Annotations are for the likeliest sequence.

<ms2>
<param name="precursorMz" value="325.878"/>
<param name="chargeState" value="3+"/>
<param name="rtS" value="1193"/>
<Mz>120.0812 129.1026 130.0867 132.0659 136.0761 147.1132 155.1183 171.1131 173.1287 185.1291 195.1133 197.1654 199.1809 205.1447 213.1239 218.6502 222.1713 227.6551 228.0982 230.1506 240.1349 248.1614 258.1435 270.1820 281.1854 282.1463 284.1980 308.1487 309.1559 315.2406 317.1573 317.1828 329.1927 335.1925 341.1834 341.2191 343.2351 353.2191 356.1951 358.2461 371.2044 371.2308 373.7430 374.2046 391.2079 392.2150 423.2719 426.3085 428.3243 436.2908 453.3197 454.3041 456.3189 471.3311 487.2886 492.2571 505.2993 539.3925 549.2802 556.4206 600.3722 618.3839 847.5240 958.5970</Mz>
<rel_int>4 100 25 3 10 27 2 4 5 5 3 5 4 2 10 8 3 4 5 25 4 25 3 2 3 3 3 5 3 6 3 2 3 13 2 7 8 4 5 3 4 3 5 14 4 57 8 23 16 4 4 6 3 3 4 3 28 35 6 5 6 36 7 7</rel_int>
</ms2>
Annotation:
- y1-H2O, 129.1026
- y1-NH3, 130.0867
- y1, 147.1132
- b3-NH3^2+, 171.1131
- b2-NH3, 213.1239
- b4-NH3^2+, 227.6551
- b2, 230.1506
- int. LGS-H2O, 240.1349
- y2, 248.1614
- int. LGS, 258.1435
- b5-NH3^2+, 284.1980
- y3-H2O, 317.1828
- y3, 335.1925
- b3-NH3, 341.2191
- int. TKL, 343.2351
- b3, 358.2461
- int. LLGS, 371.2308
- y7^2+, 373.7430
- y4-H2O, 374.2046
- y4, 392.2150
- b4-H2O, 453.3197
- b4-NH3, 454.3041
- int. TKLL, 456.3189
- b4, 471.3311
- y5-H2O, 487.2886
- y5, 505.2993
- y6-H2O, 600.3722
- y6, 618.3839
- y8, 847.5240
Putative peptide: KTKLLGSTK (99%)
Calculated mass: 974.6124 Da
Explained intensity: 67%
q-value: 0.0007
Protein's organism: Homo sapiens
Observed mass: 974.612 Da
Residues the ladder does not order: none

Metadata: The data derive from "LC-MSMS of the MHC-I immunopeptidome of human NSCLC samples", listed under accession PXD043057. Sampled organism(s): Homo sapiens. Sample conditions: material: lung tumor tissue; clinical group: non-small cell lung carcinoma; extract: MHC class I immunoprecipitation (W6/32), eluted peptides. These are peptides measured without any protease digest. Acquisition was done on orbitrap.